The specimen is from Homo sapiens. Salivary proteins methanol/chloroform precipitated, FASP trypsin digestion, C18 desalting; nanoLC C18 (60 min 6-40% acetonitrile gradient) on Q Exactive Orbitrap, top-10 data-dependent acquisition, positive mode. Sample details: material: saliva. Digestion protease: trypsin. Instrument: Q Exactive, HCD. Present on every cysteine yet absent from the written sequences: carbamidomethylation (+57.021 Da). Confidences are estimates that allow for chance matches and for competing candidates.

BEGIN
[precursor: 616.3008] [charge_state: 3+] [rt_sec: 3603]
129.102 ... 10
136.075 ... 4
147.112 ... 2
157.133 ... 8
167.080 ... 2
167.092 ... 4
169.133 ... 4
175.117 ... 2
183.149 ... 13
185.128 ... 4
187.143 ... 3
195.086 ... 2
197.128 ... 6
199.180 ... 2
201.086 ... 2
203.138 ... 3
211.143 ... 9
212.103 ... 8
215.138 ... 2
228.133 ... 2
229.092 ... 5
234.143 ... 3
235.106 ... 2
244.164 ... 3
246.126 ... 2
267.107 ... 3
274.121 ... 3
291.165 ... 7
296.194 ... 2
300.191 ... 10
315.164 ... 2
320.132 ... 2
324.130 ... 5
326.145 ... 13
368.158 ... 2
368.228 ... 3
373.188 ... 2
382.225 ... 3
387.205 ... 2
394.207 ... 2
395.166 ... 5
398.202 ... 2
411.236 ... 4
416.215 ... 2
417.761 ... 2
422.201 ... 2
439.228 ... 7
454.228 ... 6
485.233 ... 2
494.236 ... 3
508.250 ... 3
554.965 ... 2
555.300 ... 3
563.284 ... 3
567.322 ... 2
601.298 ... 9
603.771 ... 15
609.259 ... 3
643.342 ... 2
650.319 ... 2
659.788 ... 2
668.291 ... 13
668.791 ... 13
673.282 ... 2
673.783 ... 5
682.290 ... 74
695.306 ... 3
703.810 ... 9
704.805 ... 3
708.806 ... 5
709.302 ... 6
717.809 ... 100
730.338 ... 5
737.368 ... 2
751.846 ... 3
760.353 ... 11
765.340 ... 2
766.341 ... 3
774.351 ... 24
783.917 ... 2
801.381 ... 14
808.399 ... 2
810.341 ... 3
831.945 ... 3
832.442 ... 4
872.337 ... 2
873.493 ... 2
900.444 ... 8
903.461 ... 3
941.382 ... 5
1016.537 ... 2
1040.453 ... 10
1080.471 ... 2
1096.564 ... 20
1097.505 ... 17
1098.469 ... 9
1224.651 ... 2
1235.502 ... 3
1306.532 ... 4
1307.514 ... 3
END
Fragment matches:
  203.14 y(2)+
  300.19 y(3)+
  315.16 b(3)+
  416.22 b(4)+
  563.28 b(5)+
  650.32 b(6)+
  810.34 b(7)+
  941.38 b(8)+
  1040.45 b(9)+
  682.29 b(12)++
  717.81 b(13)++
  774.35 b(14)++
  185.13 y(2)-H2O+
  398.20 b(4)-H2O+
  609.26 b(11)-NH3++
  673.28 b(12)-H2O++
  673.78 b(12)-NH3++
  708.81 b(13)-H2O++
  709.30 b(13)-NH3++
  765.34 b(14)-H2O++
  167.09 GH-CO internal
  183.15 LP-CO internal
  195.09 GH internal
  201.09 EA internal
  211.14 LP internal
  235.11 FS internal
  267.11 HE internal
  324.13 GHE internal
  395.17 GHEA internal
Proposed sequence: KGETFSCMVGHEALPLA (near certain)
Calculated monoisotopic mass: 1845.8753 Da; Share of listed intensity explained: 48%; Backbone bonds with an ion: 11 of 16; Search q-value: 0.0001; Order not shown by the fragments: K1-E3, G10-E12, L16-A17